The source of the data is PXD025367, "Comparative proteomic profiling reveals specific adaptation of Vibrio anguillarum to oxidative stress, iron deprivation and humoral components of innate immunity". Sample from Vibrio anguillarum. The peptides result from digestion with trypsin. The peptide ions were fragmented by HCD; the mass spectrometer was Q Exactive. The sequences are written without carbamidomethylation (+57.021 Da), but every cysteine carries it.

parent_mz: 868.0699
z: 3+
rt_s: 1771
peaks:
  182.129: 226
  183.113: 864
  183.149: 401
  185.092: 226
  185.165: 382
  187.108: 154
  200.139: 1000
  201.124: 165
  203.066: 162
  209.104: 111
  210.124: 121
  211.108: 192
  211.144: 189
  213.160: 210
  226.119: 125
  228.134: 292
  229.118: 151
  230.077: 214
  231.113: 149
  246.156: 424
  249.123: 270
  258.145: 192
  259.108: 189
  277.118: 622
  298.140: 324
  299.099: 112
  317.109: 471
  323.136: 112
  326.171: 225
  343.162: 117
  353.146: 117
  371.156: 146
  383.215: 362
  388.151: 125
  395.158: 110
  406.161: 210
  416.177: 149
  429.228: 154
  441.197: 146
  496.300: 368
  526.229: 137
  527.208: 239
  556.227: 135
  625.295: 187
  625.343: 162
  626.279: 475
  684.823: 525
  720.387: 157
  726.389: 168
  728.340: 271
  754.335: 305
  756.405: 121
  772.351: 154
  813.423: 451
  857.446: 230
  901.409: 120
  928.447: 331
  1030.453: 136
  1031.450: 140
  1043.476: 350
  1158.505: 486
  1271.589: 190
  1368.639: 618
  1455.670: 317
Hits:
1. QVSDNVEFEVSPLDDDSTELHAR	99%
PTMs: none
Chemical formula: C109H168N30O44
Share of listed intensity explained: 80%
Organism: Vibrio anguillarum
Precursor neutral mass: 2601.188 Da
Order not shown by the fragments: Q1-V2, S3-E7, F8-V10, A22-R23
Matched peaks:
183.149,internal PL-CO
185.092,internal SP
187.108,internal VS
200.139,a(2)
201.124,internal VE-CO
203.066,internal SD
209.104,internal HA
210.124,b(2)-H2O
211.108,b(2)-NH3
211.144,internal PL
228.134,b(2)
229.118,internal VE
230.077,internal DN
246.156,y(2)
249.123,internal EF-CO
259.108,internal EF-H2O
277.118,internal EF
298.140,b(3)-NH3
299.099,internal SDN-H2O
317.109,internal SDN
326.171,internal PLD
343.162,internal NVE
383.215,y(3)
388.151,internal EFE-H2O
406.161,internal EFE
416.177,internal VSDN
441.197,internal PLDD
496.300,y(4)
526.229,b(5)-H2O
527.208,b(5)-NH3
556.227,internal PLDDD
625.295,b(6)-H2O
625.343,y(5)
626.279,b(6)-NH3
684.823,y(12)^2
726.389,y(6)
728.340,y(13)^2
754.335,b(7)-H2O
772.351,b(7)
813.423,y(7)
901.409,b(8)-H2O
928.447,y(8)
1030.453,b(9)-H2O
1031.450,b(9)-H2O 13C
1043.476,y(9)
1158.505,y(10)
1271.589,y(11)
1368.639,y(12)
1455.670,y(13)